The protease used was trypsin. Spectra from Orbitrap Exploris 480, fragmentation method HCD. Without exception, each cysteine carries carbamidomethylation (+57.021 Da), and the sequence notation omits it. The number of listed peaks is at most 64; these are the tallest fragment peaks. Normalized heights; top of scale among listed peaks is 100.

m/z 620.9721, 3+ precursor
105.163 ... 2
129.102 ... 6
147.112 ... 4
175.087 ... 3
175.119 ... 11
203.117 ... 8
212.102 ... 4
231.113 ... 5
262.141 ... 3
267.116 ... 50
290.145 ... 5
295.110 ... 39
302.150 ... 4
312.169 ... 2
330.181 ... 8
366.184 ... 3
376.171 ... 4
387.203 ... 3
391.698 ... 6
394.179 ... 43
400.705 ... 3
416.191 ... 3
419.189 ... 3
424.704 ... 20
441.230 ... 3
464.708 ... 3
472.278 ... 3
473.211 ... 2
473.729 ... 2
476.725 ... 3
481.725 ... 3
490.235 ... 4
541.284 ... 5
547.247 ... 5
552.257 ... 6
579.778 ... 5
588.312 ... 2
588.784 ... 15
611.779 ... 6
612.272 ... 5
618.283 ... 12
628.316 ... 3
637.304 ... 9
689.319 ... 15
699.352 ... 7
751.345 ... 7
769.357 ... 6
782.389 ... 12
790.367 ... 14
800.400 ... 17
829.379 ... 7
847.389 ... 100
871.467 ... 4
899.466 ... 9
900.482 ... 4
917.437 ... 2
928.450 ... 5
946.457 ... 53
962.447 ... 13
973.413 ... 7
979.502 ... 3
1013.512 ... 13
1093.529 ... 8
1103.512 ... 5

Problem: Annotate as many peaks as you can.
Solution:
y1 +R 175.119
y4 +NSN 490.235
y5 +F 637.304
y6 +N 751.345
y7++ +P 424.704
y8 +N 962.447
y8++ 481.725
b5 541.284
b6 +S 628.316
b7 +A 699.352
b8 +T 800.400
b8++ 400.705
b9 +V 899.466
b10 +N 1013.512
y4-NH3 473.211
y7-NH3++ 416.191
b5-H2O++ 262.141
b8-H2O 782.389
b8-H2O++ 391.698
b9-H2O++ 441.230
b11-NH3 1093.529

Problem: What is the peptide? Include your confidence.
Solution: GRNNVSATVNPNFNSNR (99%)
Likely also present: M(+15.99)FVGTAAQEDR (2+, m/z 620.78): y2 290.145, b2 295.110, b3 394.179, y3 419.189, y4 547.247, y5 618.283, y6 689.319, y7 790.367, y8 847.389, y9 946.457